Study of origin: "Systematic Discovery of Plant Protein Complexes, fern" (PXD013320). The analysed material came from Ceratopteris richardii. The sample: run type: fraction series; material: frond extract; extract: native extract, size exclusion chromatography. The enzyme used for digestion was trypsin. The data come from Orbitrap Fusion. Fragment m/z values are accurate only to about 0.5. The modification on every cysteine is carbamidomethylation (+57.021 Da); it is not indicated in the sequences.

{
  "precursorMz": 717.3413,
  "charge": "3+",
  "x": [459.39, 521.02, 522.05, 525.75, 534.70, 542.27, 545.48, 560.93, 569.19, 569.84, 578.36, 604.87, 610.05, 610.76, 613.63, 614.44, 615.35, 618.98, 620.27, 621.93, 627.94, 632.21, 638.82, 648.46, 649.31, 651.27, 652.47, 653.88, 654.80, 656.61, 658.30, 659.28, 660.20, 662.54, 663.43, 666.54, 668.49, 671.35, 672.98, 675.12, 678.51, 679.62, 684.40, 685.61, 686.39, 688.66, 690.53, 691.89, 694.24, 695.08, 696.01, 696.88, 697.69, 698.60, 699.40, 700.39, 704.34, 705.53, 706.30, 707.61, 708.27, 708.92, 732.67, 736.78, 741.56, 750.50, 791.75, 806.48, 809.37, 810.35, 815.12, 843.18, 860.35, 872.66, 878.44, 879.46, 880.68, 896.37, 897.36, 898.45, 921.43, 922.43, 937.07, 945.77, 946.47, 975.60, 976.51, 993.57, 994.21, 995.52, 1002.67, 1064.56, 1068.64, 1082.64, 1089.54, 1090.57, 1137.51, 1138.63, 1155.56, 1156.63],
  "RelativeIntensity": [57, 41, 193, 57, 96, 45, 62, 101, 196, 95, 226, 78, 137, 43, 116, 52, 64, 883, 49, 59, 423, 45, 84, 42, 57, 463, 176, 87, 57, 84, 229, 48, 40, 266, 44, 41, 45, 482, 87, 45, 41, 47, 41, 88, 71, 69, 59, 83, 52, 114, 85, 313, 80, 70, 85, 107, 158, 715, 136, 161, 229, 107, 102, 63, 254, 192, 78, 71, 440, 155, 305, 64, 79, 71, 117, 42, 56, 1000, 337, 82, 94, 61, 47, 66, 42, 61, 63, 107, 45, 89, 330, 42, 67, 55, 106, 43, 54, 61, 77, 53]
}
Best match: VAHIEQGGEFSVSSAEDM(ox)LK
Probability: 99%
PTMs: oxidation on M18
Molecular formula: C91H144N24O34S
Precursor mass error: +1.1 ppm
Explained intensity: 54%
Bonds covered: 9 of 19
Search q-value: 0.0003
Labelled peaks: 522.05 (y_4+), 534.70 (b_10++), 578.36 (b_11++), 618.98 (b_12-H2O++), 627.94 (b_12++), 651.27 (y_5+), 652.47 (y_5+ iso1), 662.54 (b_13-H2O++), 671.35 (b_13++), 704.34 (y_6-H2O+), 708.27 (y_13++), 741.56 (b_15-H2O++), 750.50 (b_15++), 809.37 (y_7+), 810.35 (y_7+ iso1), 815.12 (b_16++), 878.44 (y_8-H2O+), 879.46 (y_8-H2O+ iso1), 896.37 (y_8+), 897.36 (y_8+ iso1), 921.43 (b_9+), 922.43 (b_9+ iso1), 993.57 (b_19-H2O++), 995.52 (y_9+), 1002.67 (b_19++), 1155.56 (b_11+), 1156.63 (b_11+ iso1)